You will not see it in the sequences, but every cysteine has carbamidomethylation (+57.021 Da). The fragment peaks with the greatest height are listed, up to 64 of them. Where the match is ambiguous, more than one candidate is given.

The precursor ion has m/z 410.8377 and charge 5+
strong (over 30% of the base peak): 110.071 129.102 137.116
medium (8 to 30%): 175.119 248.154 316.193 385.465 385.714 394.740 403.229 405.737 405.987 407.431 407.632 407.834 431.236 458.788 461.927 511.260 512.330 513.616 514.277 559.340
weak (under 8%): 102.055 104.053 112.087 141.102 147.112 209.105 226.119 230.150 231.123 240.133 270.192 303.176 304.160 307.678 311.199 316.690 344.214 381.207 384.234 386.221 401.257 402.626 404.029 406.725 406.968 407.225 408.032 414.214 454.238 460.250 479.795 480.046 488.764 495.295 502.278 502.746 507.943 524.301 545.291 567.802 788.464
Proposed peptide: RLNKHEENLKTKKQQR
Assignment confidence: 99%
Modifications: none; Elemental formula: C86H152N32O26; Mass error: -1.7 ppm; Explained intensity: 43%; Protein match: Large ribosomal subunit protein uL29 (RPL35, P42766); Precursor neutral mass: 2049.152 Da; Order taken from the database: R1-L2, H5-E7
Fragment assignments:
102.055: imm. E
110.071: imm. H
112.087: imm. R-NH3
175.119: y1
248.154: b4-NH3^2
270.192: b2
303.176: y2
316.193: b5-H2O^2
344.214: y5^2
381.207: b6-NH3^2
384.234: b3
386.221: y6-NH3^2
394.740: y6^2
407.431: p-NH3^5
407.632: p-NH3^5 13C
407.834: p-NH3^5 13C2
408.032: p-NH3^5 13C3
414.214: y3-NH3
431.236: y3
454.238: b7^2
458.788: y7^2
495.295: b4-NH3
502.746: b8-NH3^2
511.260: b8^2
512.330: b4
513.616: y12^3
567.802: b9^2
788.464: y6

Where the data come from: Source species: Homo sapiens. Sample conditions: material: cell lysate; method: SILAC, Q Exactive; silac pair: MCF-10A vs MCF-7. Digestion was done with trypsin. Ions fragmented via HCD.